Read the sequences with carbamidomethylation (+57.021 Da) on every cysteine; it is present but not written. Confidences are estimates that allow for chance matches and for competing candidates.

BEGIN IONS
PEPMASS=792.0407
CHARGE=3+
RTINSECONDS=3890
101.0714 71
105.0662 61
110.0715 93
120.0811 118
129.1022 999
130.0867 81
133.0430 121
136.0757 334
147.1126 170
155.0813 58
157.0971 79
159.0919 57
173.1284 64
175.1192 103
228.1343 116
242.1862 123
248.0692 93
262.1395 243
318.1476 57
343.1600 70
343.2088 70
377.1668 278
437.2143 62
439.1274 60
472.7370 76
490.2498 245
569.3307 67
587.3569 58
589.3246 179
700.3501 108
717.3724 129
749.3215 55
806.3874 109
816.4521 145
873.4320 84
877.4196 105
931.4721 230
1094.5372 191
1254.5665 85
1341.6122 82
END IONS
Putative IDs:
- [Carbamyl]-IKPGYMGTAASCYDVQVIDDK (0.99)
Chemical formula: C102H160N26O35S2
Cleavages seen: 11 of 20
From protein: Acyl-coenzyme A synthetase ACSM2B, mitochondrial (ACSM2B, Q68CK6)
Location: 378-398
Taxon: Homo sapiens
Neutral mass: 2373.100 Da
Peaks accounted for:
101.0714  imm Q
129.1022  a1
130.0867  y1-17
133.0430  imm C(cam)
136.0757  imm Y
147.1126  y1
155.0813  int PG
157.0971  b1
228.1343  int VQ
248.0692  int SC
262.1395  y2
318.1476  int PGY
343.1600  int DVQ
377.1668  y3
437.2143  b8-18^2+
439.1274  int CYD
472.7370  b9-18^2+
490.2498  y4
589.3246  y5
700.3501  y6-17
717.3724  y6
816.4521  y7
873.4320  b8-18
931.4721  y8
1094.5372  y9
1254.5665  y10

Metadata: The sample was obtained from Homo sapiens. Recorded for this sample: material: liver tissue; method: LC-MS/MS, Q Exactive HF. The protein sample was treated with trypsin for digestion. The fragmentation method was HCD.